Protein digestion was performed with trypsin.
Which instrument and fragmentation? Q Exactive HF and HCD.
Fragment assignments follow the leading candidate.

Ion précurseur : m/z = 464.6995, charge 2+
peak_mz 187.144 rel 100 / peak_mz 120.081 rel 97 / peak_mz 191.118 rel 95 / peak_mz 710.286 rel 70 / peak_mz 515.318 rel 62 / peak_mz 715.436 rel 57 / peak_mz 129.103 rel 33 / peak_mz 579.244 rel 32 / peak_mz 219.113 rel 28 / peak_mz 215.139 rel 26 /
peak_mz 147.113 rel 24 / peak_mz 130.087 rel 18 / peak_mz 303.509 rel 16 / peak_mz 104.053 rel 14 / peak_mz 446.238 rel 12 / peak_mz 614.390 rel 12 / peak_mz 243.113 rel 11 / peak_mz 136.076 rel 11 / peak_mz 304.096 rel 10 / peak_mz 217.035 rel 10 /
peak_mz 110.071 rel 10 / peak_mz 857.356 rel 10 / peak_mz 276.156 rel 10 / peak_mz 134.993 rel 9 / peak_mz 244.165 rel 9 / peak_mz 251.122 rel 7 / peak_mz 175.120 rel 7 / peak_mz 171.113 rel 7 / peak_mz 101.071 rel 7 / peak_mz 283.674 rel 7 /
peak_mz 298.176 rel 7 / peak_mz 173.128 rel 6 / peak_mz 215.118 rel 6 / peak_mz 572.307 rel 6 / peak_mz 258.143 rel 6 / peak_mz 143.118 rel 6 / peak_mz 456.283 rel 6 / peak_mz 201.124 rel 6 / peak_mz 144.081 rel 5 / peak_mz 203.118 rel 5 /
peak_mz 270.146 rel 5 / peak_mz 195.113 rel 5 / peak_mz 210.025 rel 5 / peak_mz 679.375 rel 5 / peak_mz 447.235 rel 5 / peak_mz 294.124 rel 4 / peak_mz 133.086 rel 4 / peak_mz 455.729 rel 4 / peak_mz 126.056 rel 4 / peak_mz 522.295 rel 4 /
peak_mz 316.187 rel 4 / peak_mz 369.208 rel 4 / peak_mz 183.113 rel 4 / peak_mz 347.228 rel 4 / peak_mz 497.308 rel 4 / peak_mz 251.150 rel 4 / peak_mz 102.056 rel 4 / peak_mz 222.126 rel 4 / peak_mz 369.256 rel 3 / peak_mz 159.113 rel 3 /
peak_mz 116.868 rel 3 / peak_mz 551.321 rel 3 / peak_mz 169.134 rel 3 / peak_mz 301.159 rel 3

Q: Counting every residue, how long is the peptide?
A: Peptide length = 8 residues.

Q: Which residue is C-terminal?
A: Residue: lysine (K).

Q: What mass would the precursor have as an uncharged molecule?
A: It is 927.384 Da, since (m/z − 1.00728) × 2 gives that value.

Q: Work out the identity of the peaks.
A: 102.056 -> immonium E | 104.053 -> immonium M | 120.081 -> immonium F | 129.103 -> y1-H2O | 130.087 -> y1-NH3 | 147.113 -> y1 | 191.118 -> a2 | 219.113 -> b2 | 258.143 -> y2-H2O | 276.156 -> y2 | 304.096 -> int. MDG | 579.244 -> y5 | 710.286 -> y6 | 857.356 -> y7

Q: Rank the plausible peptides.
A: AFMDGMEK - 0.99

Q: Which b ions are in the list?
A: b2.

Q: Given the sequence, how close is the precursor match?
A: The theoretical value, m/z 464.6988, yields a relative error of +1.5 ppm.